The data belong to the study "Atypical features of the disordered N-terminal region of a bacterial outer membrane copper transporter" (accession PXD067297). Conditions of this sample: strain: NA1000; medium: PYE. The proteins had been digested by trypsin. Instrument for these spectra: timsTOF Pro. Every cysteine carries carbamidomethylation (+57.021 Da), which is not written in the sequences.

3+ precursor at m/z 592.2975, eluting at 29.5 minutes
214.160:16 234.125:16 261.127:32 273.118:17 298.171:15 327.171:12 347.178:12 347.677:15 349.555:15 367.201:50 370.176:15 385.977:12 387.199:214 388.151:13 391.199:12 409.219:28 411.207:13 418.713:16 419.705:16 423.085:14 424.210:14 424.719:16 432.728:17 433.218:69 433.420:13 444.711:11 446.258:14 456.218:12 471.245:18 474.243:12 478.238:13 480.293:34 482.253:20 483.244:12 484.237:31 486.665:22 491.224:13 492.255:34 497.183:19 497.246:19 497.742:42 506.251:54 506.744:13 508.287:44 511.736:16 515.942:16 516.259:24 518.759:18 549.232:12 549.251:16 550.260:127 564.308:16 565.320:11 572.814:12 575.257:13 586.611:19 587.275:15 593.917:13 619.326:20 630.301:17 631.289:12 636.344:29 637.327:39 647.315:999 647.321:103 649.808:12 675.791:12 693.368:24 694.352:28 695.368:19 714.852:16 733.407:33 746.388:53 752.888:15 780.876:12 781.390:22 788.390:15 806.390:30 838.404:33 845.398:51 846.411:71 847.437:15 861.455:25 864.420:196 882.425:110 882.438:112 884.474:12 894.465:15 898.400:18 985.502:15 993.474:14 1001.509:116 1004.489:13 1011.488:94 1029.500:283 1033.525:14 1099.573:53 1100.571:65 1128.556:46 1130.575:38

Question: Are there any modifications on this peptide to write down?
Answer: No, there is none to report.

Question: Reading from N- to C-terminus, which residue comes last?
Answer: Arginine, i.e. R.

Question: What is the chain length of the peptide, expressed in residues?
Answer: Length: 16 residues.

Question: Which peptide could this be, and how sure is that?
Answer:
1) ITGHVEGSTFVPYPDR (0.99)

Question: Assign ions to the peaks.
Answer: y2-NH3+ at 273.118, b7++ at 347.677, y3-NH3+ at 370.176, y3+ at 387.199, b8++ at 391.199, b4+ at 409.219, a5+ at 480.293, b10-H2O++ at 506.251, b5+ at 508.287, y4+ at 550.260, precursor-NH3+++ at 586.611, b6-H2O+ at 619.326, b6+ at 637.327, y5+ at 647.315, b7+ at 694.352, y6+ at 746.388, y14++ at 780.876, b8+ at 781.390, b9-H2O+ at 864.420, b9+ at 882.425, a10+ at 1001.509, b10-H2O+ at 1011.488, b10+ at 1029.500, a11+ at 1100.571, b11+ at 1128.556

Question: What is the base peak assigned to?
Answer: What appears at m/z 647.315 is y5+, namely the last 5 residues (PYPDR), charge 1+.